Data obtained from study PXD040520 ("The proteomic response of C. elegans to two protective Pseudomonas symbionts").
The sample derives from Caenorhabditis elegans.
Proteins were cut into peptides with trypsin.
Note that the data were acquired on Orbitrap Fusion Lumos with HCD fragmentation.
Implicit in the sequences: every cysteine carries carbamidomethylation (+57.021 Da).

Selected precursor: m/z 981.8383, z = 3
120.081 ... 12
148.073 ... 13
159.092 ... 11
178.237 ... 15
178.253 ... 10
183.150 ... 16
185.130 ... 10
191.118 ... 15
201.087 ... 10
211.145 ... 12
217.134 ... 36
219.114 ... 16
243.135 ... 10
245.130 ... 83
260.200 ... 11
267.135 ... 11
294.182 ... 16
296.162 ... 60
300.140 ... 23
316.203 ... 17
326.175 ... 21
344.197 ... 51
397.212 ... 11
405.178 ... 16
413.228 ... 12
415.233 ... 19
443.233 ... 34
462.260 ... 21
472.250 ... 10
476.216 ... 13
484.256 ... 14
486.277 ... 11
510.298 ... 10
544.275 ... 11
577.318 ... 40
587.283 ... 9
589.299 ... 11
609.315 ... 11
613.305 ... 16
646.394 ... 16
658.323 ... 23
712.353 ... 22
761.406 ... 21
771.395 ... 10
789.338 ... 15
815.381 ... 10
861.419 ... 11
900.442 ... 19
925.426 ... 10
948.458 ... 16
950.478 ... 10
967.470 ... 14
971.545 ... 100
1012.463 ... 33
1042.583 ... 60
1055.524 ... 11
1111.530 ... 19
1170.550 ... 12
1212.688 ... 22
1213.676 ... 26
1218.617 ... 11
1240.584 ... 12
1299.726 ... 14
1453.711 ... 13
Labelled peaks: y2 +LK = 260.20; y4 +SD = 462.26; y7 +DAL = 761.41; y9 +PI = 971.55; y9^2+ = 486.28; y10 +A = 1042.58; y12 +GL = 1212.69; y13 +S = 1299.73; b2 +AF = 219.11; b4 +AD = 405.18; b5 +A = 476.22; b6 +L = 589.30; b9-H2O = 900.44; a2 = 191.12; PMA internal = 300.14; PID internal = 326.18; APID internal = 397.21; PIDAL internal = 510.30; PMALAE internal = 613.31; Imm-F = 120.08
Ranked matches:
#1 AFADALESIPMALAENSGLAPIDALSDLK (0.90)
PTMs: none
Molecular formula: C130H211N31O44S
Matched intensity: 35%
Cleavages seen: 11 of 28
Observed mass: 2942.493 Da
Order taken from the database: A1-F2, A3-D4, E7-N16, G18-L19, P21-I22, D23-L25, S26-D27, L28-K29